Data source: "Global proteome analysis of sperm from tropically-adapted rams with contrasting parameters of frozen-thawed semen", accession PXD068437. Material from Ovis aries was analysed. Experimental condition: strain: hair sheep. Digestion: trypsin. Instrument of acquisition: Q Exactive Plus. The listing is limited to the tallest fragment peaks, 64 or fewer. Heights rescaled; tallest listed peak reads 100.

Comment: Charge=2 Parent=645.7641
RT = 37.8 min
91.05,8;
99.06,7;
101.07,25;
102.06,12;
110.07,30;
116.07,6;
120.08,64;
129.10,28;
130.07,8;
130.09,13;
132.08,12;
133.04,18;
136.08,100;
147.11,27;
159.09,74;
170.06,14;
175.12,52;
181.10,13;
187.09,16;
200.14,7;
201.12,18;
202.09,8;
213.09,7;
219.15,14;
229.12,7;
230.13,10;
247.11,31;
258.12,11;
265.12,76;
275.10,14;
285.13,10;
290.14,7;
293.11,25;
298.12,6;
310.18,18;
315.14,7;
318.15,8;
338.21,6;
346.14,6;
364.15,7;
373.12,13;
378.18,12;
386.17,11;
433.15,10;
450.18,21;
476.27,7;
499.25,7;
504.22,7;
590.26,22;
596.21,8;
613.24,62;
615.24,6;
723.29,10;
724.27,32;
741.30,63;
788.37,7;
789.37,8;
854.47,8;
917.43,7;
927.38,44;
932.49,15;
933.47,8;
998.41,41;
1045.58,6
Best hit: EYAWQYC(+57.02)DR
Confidence: very high, 99%
Modified residues: carbamidomethylation on C7; Molecular formula: C57H75N15O18S; Calculated mass: 1289.5135 Da; Error: +0.1 ppm; Matched intensity: 59%; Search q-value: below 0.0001; Observed mass: 1289.514 Da
Interpreted peaks:
101.07	imm(Q)
102.06	a1
133.04	imm(C(cam))
136.08	imm(Y)
159.09	imm(W)
175.12	y1
230.13	internal AW-CO
258.12	internal AW
265.12	a2
275.10	b2-H2O
290.14	y2
293.11	b2
298.12	y4-H2O²⁺
315.14	internal WQ
346.14	b3-H2O
364.15	b3
433.15	y3-NH3
450.18	y3
596.21	y4-NH3
613.24	y4
723.29	y5-H2O
724.27	y5-NH3
741.30	y5
927.38	y6
998.41	y7